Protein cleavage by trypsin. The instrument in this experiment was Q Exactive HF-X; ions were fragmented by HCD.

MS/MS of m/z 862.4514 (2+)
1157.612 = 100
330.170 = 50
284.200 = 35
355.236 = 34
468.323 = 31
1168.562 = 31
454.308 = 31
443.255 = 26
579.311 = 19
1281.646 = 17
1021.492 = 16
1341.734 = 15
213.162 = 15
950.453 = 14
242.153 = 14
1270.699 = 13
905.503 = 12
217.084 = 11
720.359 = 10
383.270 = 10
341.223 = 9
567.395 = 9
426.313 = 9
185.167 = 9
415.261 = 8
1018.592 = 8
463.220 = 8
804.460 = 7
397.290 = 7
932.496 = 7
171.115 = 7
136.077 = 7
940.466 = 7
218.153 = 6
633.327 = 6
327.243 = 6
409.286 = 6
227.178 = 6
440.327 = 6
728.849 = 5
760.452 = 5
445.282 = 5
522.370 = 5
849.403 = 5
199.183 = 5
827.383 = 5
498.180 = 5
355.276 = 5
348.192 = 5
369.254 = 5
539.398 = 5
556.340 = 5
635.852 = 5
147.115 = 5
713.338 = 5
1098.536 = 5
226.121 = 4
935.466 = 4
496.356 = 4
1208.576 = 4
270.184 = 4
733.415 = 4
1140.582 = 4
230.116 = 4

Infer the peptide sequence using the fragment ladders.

Taking the precursor at m/z 862.4514 with its charge of 2+, we get a neutral mass of 1722.888 Da.

y series, C-terminal residue first, counted from water plus a proton (19.018):
y1 147.115: +128.097 = K
y3 348.192: +201.077 = a gap, perhaps N + S
y4 463.220: +115.028 = D
y6 633.327: +170.107 = a gap, perhaps A + V, or G + L/I
y7 720.359: +87.032 = S
y8 849.403: +129.044 = E
y9 950.453: +101.050 = T
y10 1021.492: +71.039 = A
y11 1168.562: +147.070 = F
y12 1281.646: +113.084 = L/I
The whole peptide (MH+) lies 442.25 above the last y ion, matching a gap of unknown composition

b ions in order from the N-terminus, measured from a proton (1.007):
b2 217.084: +216.077 = a gap, perhaps C + L/I, or D + T, or E + S
b3 330.170: +113.086 = L/I
b4 443.255: +113.085 = L/I
b5 556.340: +113.085 = L/I

These steps get as far as {216.077}LLLFATES{170.107}D{201.077}K, leaving the gaps open. Read L as L or I.

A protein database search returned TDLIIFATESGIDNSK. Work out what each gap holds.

TD weighs 216.075, for the gap of 216.077.
GI weighs 170.106, for the gap of 170.107.
NS weighs 201.075, for the gap of 201.077.
Calculated mass 1722.868 Da; observed 1722.888 Da.

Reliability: high
Peak assignments: {"147.12": "y1", "348.19": "y3", "463.22": "y4", "633.33": "y6", "720.36": "y7", "849.40": "y8", "950.45": "y9", "1021.49": "y10", "1168.56": "y11", "1281.65": "y12", "217.08": "b2", "330.17": "b3", "443.26": "b4", "556.34": "b5", "415.26": "a4"}
Probable second peptide in the scan: LVAVALPQGDMALNIAK/2 at m/z 862.50, with b2 213.16, y2 218.15, b3 284.20, b4 383.27, y4 445.28, b5 454.31, b6 567.40, y7 760.45, y9 932.50, y11 1157.61, y12 1270.70, y13 1341.73